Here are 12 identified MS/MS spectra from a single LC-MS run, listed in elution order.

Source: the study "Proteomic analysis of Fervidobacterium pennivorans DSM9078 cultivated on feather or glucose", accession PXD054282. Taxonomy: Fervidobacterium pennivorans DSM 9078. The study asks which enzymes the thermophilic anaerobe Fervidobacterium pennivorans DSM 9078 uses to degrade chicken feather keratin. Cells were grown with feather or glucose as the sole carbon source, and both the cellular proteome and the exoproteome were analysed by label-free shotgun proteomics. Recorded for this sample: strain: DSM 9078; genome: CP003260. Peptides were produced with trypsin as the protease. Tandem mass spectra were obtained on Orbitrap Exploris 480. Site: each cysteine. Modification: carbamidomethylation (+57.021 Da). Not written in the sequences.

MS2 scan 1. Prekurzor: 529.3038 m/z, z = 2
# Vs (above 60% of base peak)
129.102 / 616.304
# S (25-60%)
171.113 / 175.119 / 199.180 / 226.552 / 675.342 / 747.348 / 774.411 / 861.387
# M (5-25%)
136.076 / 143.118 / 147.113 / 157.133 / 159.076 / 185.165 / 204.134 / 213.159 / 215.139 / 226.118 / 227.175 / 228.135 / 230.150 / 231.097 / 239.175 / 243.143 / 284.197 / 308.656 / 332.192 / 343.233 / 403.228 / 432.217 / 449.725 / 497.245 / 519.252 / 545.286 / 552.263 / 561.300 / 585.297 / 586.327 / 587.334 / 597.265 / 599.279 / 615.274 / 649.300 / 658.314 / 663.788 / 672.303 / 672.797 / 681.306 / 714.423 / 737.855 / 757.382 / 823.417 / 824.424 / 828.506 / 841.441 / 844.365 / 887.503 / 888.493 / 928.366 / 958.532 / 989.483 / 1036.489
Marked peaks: {"147.113": "y1 +K", "332.192": "y3 +NA", "403.228": "y4 +A", "561.300": "y6 +GT", "675.342": "y7 +N", "774.411": "y8 +V", "887.503": "y9 +I", "958.532": "y10 +A", "171.113": "b2 +VA", "284.197": "b3 +I", "129.102": "y1-H2O", "658.314": "y7-NH3", "757.382": "y8-NH3", "143.118": "a2"}
Best hit: VAIVNGTANAK 0.99
Elemental formula: C45H80N14O15
Theoretical neutral mass: 1056.5928 Da
Protein's organism: Fervidobacterium pennivorans
Another precursor seems to contribute: LLEENKNMPSQER/3 at m/z 529.93, with y1 175.119, b2 227.175, y3 432.217, y4 519.252, y5 616.304, y6 747.348, b7 841.441, y7 861.387, y8 989.483

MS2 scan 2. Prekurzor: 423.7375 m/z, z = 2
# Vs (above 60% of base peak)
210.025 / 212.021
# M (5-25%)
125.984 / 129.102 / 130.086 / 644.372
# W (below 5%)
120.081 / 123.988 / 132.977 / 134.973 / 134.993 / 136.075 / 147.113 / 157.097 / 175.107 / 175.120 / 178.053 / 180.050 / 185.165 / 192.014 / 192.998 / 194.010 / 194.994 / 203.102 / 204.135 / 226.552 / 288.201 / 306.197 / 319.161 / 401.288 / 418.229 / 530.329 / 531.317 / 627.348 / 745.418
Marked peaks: {"175.120": "y1 +R", "288.201": "y2 +L", "401.288": "y3 +L", "530.329": "y4 +E", "644.372": "y5 +N", "745.418": "y6 +T", "203.102": "b2 +TT", "627.348": "y5-NH3", "175.107": "a2"}
Best hit: TTNELLR 0.90
Elemental formula: C35H63N11O13
Theoretical neutral mass: 845.4607 Da
Protein's organism: Fervidobacterium pennivorans

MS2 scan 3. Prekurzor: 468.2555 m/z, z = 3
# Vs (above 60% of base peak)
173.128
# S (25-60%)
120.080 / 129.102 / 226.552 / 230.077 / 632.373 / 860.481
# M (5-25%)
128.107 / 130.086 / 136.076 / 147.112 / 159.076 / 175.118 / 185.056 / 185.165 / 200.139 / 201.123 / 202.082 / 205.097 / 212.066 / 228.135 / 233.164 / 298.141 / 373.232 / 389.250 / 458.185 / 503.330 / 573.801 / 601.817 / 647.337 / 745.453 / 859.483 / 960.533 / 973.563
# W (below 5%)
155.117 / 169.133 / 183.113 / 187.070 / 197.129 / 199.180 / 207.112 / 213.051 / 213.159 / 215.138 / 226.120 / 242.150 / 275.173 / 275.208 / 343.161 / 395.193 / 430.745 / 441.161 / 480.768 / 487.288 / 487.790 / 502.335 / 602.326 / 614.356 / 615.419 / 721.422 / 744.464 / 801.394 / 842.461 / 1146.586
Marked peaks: {"175.118": "y1 +R", "503.330": "y4 +SLK", "632.373": "y5 +E", "745.453": "y6 +I", "373.232": "y6 2+", "860.481": "y7 +D", "430.745": "y7 2+", "973.563": "y8 +L", "487.288": "y8 2+", "601.817": "y10 2+ +DN", "201.123": "b2 +TV", "200.139": "y3-NH3 2+", "614.356": "y5-H2O", "842.461": "y7-H2O", "183.113": "b2-H2O", "298.141": "b3-H2O", "173.128": "a2", "202.082": "int(DN-CO)", "228.135": "int(NL)", "230.077": "int(DN)", "343.161": "int(DNL)", "458.185": "int(DNLD)", "487.790": "y8 2+ isotope"}
Best hit: TVDNLDIESLKR 0.99
Elemental formula: C59H103N17O22
Theoretical neutral mass: 1401.7464 Da
Protein's organism: Fervidobacterium pennivorans

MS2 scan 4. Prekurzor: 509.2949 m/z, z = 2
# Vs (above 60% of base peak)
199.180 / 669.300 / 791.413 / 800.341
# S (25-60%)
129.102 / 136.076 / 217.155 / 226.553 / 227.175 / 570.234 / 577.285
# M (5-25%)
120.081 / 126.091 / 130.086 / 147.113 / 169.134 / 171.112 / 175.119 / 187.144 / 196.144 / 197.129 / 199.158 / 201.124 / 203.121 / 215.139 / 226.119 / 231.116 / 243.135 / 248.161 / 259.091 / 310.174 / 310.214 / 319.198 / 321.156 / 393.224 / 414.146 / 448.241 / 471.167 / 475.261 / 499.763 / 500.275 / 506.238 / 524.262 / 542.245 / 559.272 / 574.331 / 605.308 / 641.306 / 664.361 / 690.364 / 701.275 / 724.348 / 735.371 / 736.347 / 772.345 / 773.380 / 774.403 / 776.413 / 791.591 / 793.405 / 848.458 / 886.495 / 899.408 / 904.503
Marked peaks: {"147.113": "y1 +K", "248.161": "y2 +T", "319.198": "y3 +A", "448.241": "y4 +E", "577.285": "y5 +E", "690.364": "y6 +L", "791.413": "y7 +T", "904.503": "y8 +L", "227.175": "b2 +LL", "129.102": "y1-H2O", "130.086": "y1-NH3", "559.272": "y5-H2O", "886.495": "y8-H2O", "310.214": "b3-H2O", "199.180": "a2"}
Best hit: LLTLEEATK 0.99
Elemental formula: C45H80N10O16
Theoretical neutral mass: 1016.5754 Da
Protein's organism: Fervidobacterium pennivorans

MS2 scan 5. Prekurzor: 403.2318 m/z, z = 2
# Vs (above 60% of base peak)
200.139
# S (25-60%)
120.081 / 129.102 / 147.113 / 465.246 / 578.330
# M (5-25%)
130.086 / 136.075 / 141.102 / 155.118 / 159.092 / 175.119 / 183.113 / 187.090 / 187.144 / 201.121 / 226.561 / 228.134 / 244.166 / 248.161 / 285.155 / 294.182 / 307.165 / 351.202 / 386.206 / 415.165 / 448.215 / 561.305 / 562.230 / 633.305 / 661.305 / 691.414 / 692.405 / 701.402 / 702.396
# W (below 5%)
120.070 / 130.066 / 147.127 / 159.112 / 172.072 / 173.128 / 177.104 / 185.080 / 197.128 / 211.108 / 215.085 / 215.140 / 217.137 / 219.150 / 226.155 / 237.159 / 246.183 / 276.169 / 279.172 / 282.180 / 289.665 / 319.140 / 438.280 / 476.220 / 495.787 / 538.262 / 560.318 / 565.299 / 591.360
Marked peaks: {"147.113": "y1 +K", "294.182": "y2 +F", "351.202": "y3 +G", "465.246": "y4 +N", "578.330": "y5 +L", "289.665": "y5 2+", "691.414": "y6 +I", "228.134": "b2 +NI", "129.102": "y1-H2O", "130.086": "y1-NH3", "276.169": "y2-H2O", "448.215": "y4-NH3", "561.305": "y5-NH3", "211.108": "b2-NH3", "200.139": "a2", "172.072": "int(NG)", "285.155": "int(LNG)", "319.140": "int(NGF)", "120.081": "imm(F)"}
Best hit: NILNGFK 0.99
Elemental formula: C37H60N10O10
Theoretical neutral mass: 804.4494 Da
Protein's organism: Fervidobacterium pennivorans

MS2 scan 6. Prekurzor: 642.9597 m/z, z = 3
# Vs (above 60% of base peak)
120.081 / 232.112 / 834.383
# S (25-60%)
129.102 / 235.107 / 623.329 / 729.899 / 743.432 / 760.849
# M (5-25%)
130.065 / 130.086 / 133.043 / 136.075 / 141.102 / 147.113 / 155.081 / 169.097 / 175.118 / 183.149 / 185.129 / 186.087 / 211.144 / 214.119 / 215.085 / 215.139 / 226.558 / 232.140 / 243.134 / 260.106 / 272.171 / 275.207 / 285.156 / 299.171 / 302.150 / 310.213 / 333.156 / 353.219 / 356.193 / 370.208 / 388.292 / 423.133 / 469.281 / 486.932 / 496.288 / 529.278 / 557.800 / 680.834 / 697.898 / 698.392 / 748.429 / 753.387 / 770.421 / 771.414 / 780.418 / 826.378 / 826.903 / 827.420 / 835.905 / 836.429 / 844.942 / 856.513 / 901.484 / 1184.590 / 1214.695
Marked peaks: {"175.118": "y1 +R", "232.140": "y2 +G", "557.800": "y9 2+", "680.834": "y11 2+ +DM", "760.849": "y12 2+ +C", "834.383": "y13 2+ +F", "260.106": "b2 +CV", "133.043": "a1", "232.112": "a2", "215.139": "int(IE-CO)", "243.134": "int(IE)", "356.193": "int(INQ)", "423.133": "int(FCD)", "120.081": "imm(F)"}
Best hit: CVFCDMINQERIEGR 0.99
Elemental formula: C78H127N25O26S3
Theoretical neutral mass: 1925.8546 Da
Protein's organism: Fervidobacterium pennivorans

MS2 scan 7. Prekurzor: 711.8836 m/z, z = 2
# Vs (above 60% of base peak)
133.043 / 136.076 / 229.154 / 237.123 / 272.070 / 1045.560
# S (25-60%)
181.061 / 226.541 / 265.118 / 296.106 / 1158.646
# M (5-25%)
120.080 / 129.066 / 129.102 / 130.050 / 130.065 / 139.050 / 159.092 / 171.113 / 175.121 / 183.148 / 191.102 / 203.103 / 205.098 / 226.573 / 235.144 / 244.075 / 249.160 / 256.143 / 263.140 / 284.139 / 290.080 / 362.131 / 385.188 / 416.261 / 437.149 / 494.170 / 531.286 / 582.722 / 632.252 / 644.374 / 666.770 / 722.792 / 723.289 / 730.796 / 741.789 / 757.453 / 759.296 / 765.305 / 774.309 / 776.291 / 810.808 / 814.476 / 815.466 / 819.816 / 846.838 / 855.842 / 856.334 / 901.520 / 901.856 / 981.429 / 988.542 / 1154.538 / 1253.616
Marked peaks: {"175.121": "y1 +R", "416.261": "y3 +IQ", "531.286": "y4 +D", "644.374": "y5 +L", "757.453": "y6 +I", "814.476": "y7 +G", "901.520": "y8 +S", "988.542": "y9 +S", "1045.560": "y10 +G", "1158.646": "y11 +L", "265.118": "b2 +TY", "237.123": "a2", "136.076": "imm(Y)"}
Best hit: TYLGSSGILDIQR 0.99
Elemental formula: C62H103N17O21
Theoretical neutral mass: 1421.7514 Da
Protein's organism: Fervidobacterium pennivorans

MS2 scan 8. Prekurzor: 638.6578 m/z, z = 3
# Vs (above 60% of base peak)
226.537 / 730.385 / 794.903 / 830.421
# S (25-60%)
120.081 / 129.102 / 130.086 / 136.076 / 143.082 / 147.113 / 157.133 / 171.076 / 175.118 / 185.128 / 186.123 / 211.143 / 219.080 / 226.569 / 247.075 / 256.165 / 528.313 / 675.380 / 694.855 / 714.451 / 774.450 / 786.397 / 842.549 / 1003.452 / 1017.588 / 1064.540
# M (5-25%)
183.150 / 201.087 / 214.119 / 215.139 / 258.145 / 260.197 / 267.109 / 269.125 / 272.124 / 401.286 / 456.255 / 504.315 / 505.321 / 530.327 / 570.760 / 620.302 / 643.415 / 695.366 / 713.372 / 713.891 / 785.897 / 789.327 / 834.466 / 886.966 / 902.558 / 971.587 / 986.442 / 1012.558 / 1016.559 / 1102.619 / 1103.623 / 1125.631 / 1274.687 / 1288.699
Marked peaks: {"147.113": "y1 +K", "260.197": "y2 +L", "528.313": "y5 +PNG", "675.380": "y6 +F", "774.450": "y7 +V", "456.255": "y8 2+ +H", "1012.558": "y9 +T", "1125.631": "y10 +I", "1288.699": "y11 +Y", "247.075": "b2 +DM", "789.327": "b6", "1003.452": "b8 +IT", "570.760": "b9 2+ +H", "620.302": "b10 2+ +V", "129.102": "y1-H2O", "130.086": "y1-NH3", "219.080": "a2", "269.125": "int(PNG)", "120.081": "imm(F)", "136.076": "imm(Y)"}
Best hit: DMIEHYITHVFPNGLK 0.99
Elemental formula: C88H132N22O24S
Theoretical neutral mass: 1912.9506 Da
Protein's organism: Fervidobacterium pennivorans
Another precursor seems to contribute: AALAEANGDMEKAIEILR/3 at m/z 639.00, with b2 143.082, y1 175.118, b3 256.165, y3 401.286, y4 530.327, y5 643.415, y6 714.451, y7 842.549, y8 971.587

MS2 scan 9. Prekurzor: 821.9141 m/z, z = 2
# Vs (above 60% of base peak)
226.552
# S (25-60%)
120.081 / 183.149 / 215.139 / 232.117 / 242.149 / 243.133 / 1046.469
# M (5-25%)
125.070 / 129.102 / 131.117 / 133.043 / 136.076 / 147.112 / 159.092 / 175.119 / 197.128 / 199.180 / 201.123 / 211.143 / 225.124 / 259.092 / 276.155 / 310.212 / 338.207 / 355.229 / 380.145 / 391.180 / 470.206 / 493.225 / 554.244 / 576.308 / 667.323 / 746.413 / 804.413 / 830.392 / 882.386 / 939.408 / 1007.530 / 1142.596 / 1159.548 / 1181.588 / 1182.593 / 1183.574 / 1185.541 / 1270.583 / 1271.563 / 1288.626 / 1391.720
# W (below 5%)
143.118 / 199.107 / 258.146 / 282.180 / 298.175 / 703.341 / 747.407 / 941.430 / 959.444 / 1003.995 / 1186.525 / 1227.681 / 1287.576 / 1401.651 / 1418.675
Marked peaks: {"147.112": "y1 +K", "276.155": "y2 +E", "391.180": "y3 +D", "554.244": "y4 +Y", "667.323": "y5 +I", "830.392": "y6 +Y", "959.444": "y7 +E", "1046.469": "y8 +S", "1159.548": "y9 +L", "243.133": "b2 +EI", "129.102": "y1-H2O", "258.146": "y2-H2O", "941.430": "y7-H2O", "1270.583": "y10-NH3", "225.124": "b2-H2O", "338.207": "b3-H2O", "215.139": "a2", "380.145": "int(SEY)", "493.225": "int(LSEY)", "136.076": "imm(Y)"}
Best hit: EILQLSEYIYDEK 0.99
Elemental formula: C75H115N15O26
Theoretical neutral mass: 1641.8138 Da
Protein's organism: Fervidobacterium pennivorans

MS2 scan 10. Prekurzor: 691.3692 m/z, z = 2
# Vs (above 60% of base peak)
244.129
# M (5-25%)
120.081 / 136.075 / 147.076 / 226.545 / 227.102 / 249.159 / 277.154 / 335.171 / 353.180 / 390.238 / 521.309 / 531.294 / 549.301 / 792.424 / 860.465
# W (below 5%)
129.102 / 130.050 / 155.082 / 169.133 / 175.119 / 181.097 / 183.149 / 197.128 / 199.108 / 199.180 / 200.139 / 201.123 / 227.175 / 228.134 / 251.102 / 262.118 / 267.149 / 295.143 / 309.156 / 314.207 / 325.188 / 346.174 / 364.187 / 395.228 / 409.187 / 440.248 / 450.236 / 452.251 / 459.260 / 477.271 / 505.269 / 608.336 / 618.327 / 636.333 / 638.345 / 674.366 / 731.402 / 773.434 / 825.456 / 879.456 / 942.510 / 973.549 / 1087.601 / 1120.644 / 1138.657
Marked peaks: {"175.119": "y1 +R", "674.366": "y6", "773.434": "y7 +V", "860.465": "y8 +S", "973.549": "y9 +I", "1087.601": "y10 +N", "295.143": "b2 +FF", "409.187": "b3 +N", "267.149": "a2", "120.081": "imm(F)"}
Best hit: FFNISVGITMPR 0.90
Elemental formula: C64H100N16O16S
Theoretical neutral mass: 1380.7224 Da
Protein's organism: Fervidobacterium pennivorans

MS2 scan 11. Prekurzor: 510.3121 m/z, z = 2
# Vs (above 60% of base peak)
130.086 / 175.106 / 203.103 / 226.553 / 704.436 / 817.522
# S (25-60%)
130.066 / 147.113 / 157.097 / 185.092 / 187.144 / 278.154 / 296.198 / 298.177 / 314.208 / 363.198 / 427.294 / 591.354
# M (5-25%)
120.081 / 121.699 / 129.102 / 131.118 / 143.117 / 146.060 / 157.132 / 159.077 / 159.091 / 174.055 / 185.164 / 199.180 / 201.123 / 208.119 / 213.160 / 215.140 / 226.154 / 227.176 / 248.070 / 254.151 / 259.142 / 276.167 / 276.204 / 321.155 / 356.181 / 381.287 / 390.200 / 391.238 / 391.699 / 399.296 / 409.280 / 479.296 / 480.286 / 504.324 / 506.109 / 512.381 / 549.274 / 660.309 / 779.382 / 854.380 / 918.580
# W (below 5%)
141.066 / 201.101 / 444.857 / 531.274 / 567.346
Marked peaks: {"147.113": "y1 +K", "278.154": "y2 +M", "391.238": "y3 +I", "504.324": "y4 +L", "591.354": "y5 +S", "704.436": "y6 +L", "817.522": "y7 +L", "203.103": "b2 +TT", "129.102": "y1-H2O", "130.086": "y1-NH3", "185.092": "b2-H2O", "298.177": "b3-H2O", "175.106": "a2", "187.144": "int(TL-CO)", "199.180": "int(LL-CO)", "201.123": "int(LS)", "215.140": "int(TL)", "227.176": "int(LL)", "296.198": "int(LLS-H2O)", "314.208": "int(LLS)", "427.294": "int(LLSL)"}
Best hit: TTLLSLIMK 0.99
Elemental formula: C46H86N10O13S
Theoretical neutral mass: 1018.6097 Da
Protein's organism: Fervidobacterium pennivorans

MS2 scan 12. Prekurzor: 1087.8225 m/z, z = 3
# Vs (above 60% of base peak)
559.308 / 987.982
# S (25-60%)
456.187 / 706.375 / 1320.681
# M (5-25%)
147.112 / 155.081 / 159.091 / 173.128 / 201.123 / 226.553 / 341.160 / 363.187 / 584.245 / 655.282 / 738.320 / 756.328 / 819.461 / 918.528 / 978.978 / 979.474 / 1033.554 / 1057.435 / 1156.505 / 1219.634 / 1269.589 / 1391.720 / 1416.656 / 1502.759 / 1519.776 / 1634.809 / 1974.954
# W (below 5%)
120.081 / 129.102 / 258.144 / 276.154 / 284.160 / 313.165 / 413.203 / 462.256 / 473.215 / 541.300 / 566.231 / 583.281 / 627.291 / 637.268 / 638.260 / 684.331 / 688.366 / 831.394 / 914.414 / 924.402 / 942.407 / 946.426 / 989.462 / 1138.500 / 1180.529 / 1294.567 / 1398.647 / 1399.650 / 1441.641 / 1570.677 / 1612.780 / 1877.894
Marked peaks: {"583.281": "y5", "684.331": "y6 +T", "831.394": "y7 +F", "946.426": "y8 +D", "1180.529": "y10 +FS", "1294.567": "y11 +N", "1441.641": "y12 +F", "1570.677": "y13 +E", "1398.647": "y24 2+", "120.081": "imm(F)"}
Best hit: AGSYSIFYTTSDTPTVEFNFSDFTSGTYR 0.90
Elemental formula: C148H205N33O51
Theoretical neutral mass: 3260.4462 Da
Protein's organism: Fervidobacterium pennivorans
Another precursor seems to contribute: TVPGWDQATWDVIFPVSEK/2 at m/z 1088.04, with y1 147.112, b2 201.123, y2 276.154, y3 363.187, y4 462.256, y5 559.308, y6 706.375, y7 819.461, y8 918.528, y9 1033.554, y10 1219.634, y11 1320.681, y12 1391.720, y13 1519.776, y14 1634.809, y16 1877.894, y17 1974.954